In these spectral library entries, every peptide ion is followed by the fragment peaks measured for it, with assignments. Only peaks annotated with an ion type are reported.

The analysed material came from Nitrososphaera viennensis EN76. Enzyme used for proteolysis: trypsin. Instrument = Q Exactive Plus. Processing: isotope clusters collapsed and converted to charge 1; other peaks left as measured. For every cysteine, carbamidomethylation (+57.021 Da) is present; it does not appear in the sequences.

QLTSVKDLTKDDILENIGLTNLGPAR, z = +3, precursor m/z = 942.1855
214.15 13 a2
224.14 2 b2-H2O
242.15 9 b2
243.13 1 internal LE
244.09 1 internal EN
326.17 1 b3-NH3
343.20 5 b3
357.18 2 internal LEN
400.23 12 y4
412.22 2 b4-H2O
511.29 3 b5-H2O
513.32 2 y5
529.30 1 b5
627.36 5 y6
728.40 20 y7
772.43 1 b7
776.93 1 b14-H2O^2
841.48 14 y8
850.47 1 b15^2
868.48 2 b8-NH3
881.49 1 y9-NH3
898.51 100 y9
898.97 1 b16-NH3^2
969.52 1 b9-NH3
986.56 1 b9
1011.60 20 y10
1125.64 28 y11
1254.68 26 y12
1327.68 4 b12-NH3
1344.71 2 b12
1367.77 15 y13
1439.77 5 b13-H2O
1457.80 1 b13
1480.82 1 y14
1813.96 3 b16
1910.02 3 b17-NH3
2296.25 4 y21
2583.39 4 y24
Match probability: 0.99

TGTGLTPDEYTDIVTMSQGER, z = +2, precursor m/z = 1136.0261
159.08 2 b2
175.12 2 y1
215.14 1 internal LT
272.16 3 internal TGL
299.13 5 b4-H2O
317.15 4 b4
328.18 3 internal DIV
342.13 3 internal PDE
361.18 3 y3
402.24 7 a5
412.22 6 b5-H2O
430.23 6 b5
489.24 1 y4
503.28 4 a6
513.27 14 b6-H2O
531.28 6 b6
576.27 9 y5
707.31 5 y6
721.27 3 internal PDEYTD
808.36 17 y7
907.43 11 y8
1020.52 9 y9
1236.59 14 y11
1399.65 11 y12
1528.70 10 y13
1643.74 2 y14
1722.78 2 y15-H2O
1740.77 100 y15
1841.82 14 y16
Match probability: 0.99